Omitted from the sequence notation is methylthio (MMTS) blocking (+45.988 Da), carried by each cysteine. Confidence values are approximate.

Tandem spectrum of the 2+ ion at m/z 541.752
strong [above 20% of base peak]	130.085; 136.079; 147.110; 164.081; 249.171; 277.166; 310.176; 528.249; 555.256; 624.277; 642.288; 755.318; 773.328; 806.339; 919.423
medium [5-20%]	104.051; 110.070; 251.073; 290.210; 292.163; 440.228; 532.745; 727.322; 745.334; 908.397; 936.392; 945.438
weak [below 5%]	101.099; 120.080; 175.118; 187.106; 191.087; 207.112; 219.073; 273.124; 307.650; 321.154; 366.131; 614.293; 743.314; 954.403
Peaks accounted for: immonium M = 104.051 | immonium H = 110.070 | y1-NH3 = 130.085 | b1 = 164.081 | a2 = 249.171 | b2 = 277.166 | y2-H2O = 292.163 | y2 = 310.176 | internal YDS = 366.131 | b3 = 440.228 | y4 = 528.249 | precursor-H2O 2+ = 532.745 | b4 = 555.256 | a5 = 614.293 | b5-H2O = 624.277 | b5 = 642.288 | a6 = 745.334 | b6-H2O = 755.318 | b6 = 773.328 | y6 = 806.339 | a7 = 908.397 | y7 = 919.423 | b7 = 936.392
Possible identities:
1) [+26.0157]-HLYDSMYK: 0.90
Modified residues: an acetaldehyde adduct on the N-terminus
Calculated mass: 1081.4903 Da
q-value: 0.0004
From protein: Carboxylic ester hydrolase (ACE-1, F6LW93)
Protein positions: 329-336
Measured neutral mass: 1081.489 Da
Residues whose order the peaks leave open: none

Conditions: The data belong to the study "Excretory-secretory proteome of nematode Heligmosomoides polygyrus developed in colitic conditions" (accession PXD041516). The biological material was derived from Heligmosomoides polygyrus bakeri. Recorded for this sample: material: excretory-secretory products; time: L4 stage (6 days post infection). The protease here was trypsin. The mass spectrometer used for acquisition was LTQ Orbitrap Elite.